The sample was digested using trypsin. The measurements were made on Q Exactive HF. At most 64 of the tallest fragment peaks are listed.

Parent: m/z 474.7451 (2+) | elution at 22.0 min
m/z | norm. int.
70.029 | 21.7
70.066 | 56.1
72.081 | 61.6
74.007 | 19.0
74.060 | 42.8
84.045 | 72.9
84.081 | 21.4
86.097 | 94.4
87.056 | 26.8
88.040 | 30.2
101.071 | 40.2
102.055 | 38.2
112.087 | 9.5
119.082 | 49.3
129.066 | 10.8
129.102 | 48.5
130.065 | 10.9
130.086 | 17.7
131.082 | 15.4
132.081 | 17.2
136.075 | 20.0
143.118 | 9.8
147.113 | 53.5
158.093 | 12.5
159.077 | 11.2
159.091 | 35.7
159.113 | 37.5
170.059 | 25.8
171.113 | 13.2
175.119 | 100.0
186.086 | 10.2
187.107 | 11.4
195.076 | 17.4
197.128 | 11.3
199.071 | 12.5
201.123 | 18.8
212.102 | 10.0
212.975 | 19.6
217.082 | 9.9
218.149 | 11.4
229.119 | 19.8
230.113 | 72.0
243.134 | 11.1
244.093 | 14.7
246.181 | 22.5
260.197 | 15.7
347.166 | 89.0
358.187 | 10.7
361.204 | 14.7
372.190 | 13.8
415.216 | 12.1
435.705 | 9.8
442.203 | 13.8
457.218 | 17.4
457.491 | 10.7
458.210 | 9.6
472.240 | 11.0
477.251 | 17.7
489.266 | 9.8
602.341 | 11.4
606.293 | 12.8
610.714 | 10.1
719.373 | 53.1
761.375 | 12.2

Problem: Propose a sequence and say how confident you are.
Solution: TQLEMQAK
Assignment confidence: secure, 99%

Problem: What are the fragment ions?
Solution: {"L/I immonium": 86.097, "E-H2O immonium": 84.045, "b2": 230.113, "y1": 147.113, "y6": 719.373, "y1-H2O": 129.102, "a1": 74.060, "Q immonium": 101.071, "E immonium": 102.055, "K-NH3 immonium": 84.081, "y2-NH3": 201.123, "y1-NH3": 130.086, "y4": 477.251, "y5": 606.293, "y7-H2O++": 415.216, "y2": 218.149, "b4": 472.240, "b2-H2O": 212.102}

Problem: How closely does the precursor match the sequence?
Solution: The mass error is +1.1 ppm, as the calculated m/z is 474.7446.

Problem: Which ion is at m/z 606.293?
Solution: The peak at m/z 606.293 is y5: the last 5 residues (EMQAK), charge 1+.

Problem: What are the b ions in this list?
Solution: b2 and b4.

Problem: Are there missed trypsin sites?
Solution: No.